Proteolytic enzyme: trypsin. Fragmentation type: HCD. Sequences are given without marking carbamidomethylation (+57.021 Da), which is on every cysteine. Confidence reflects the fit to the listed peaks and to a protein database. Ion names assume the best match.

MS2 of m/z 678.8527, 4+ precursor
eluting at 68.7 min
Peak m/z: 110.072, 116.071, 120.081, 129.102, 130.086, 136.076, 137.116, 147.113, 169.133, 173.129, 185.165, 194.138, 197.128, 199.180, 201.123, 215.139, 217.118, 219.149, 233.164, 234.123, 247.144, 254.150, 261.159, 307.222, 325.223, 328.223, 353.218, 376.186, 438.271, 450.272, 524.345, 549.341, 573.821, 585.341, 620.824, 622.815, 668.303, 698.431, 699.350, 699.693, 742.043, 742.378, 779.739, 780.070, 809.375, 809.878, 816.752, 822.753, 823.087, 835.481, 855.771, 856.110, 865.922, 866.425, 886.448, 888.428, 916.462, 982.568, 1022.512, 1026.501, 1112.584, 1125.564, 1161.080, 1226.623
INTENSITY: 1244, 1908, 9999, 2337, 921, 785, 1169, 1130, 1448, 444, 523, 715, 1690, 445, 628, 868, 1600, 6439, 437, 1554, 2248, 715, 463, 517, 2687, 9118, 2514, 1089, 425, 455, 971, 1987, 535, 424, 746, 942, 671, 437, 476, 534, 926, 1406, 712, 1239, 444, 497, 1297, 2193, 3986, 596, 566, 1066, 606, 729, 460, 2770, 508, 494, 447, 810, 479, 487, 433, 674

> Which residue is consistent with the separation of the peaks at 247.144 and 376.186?
The gap is 129.042, which matches glutamate (E), residue mass 129.043.

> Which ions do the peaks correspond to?
y1 (147.113), y3 (438.271), y4 (585.341), y5 (698.431), y6 (835.481), y16^3+ (699.350), y18^3+ (742.043), y19^3+ (779.739), y20^3+ (822.753), y21^3+ (855.771), b2 (247.144), b3 (376.186), b15^2+ (865.922), y1-18 (129.102), y1-17 (130.086), a2 (219.149), immonium H (110.072), immonium F (120.081), immonium Y (136.076), y18^3+ isotope (742.378), y19^3+ isotope (780.070), y20^3+ isotope (823.087), y21^3+ isotope (856.110), b15^2+ isotope (866.425)

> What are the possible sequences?
1) FVEIGAHKDELSFEQFHLFYKK (near certain)